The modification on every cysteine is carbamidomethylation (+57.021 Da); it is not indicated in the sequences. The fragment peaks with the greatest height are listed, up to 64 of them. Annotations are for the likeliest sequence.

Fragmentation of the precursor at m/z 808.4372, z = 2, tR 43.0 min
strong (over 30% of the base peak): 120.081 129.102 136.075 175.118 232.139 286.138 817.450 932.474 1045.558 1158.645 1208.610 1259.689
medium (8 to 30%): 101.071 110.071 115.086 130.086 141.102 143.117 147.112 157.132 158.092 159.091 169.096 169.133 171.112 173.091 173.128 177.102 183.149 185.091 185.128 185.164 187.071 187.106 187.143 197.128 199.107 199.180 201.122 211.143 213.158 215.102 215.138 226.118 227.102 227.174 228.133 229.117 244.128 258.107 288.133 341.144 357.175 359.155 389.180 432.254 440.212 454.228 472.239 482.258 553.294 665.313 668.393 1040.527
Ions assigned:
175.118	y1 +R
232.139	y2 +G
432.254	y4 +TV
817.450	y8
932.474	y9 +D
1045.558	y10 +L
1158.645	y11 +L
1259.689	y12 +T
215.102	b2 +VD
286.138	b3 +A
357.175	b4 +A
158.092	y1-17
440.212	b5-18
553.294	b6-18
187.106	a2
226.118	internal AAT-18
244.128	internal AAT
258.107	internal DAA
359.155	internal DAAT
Candidate: VDAATLLDGNTLTVGR
Est. probability: 0.99
Mods: none
Formula: C68H118N20O25
Precursor mass error: +1.3 ppm
Cleavages seen: 10 of 15
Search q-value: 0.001
Precursor neutral mass: 1614.860 Da
Residues whose order the peaks leave open: V1-D2, G9-L12, T13-V14

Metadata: Conditions of this sample: organism: Homo sapiens; material: ancient dental calculus; protein fraction: insoluble (GuHCl). The proteins were cleaved with trypsin.